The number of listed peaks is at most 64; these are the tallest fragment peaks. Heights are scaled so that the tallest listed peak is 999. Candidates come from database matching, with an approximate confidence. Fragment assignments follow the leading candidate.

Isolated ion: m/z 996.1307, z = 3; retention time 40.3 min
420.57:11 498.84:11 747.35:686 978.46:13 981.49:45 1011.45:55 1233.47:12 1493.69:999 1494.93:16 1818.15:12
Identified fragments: nothing assigned
Best candidate: not identified

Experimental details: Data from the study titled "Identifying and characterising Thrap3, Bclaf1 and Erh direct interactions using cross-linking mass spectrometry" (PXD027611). Sampled organism(s): Mus musculus. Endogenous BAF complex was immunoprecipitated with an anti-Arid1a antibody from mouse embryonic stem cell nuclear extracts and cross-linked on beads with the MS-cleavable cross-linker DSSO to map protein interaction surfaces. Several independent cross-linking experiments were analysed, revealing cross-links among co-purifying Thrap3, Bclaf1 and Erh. Sample details: strain: mouse embryonic stem cells; material: nuclear extract; treatment: DSSO cross-linking; extract: anti-ARID1A immunoprecipitation, high-pH reversed-phase fractionated. Protease: trypsin. Mass spectrometer: Orbitrap Fusion Lumos. Fragmentation method: CID.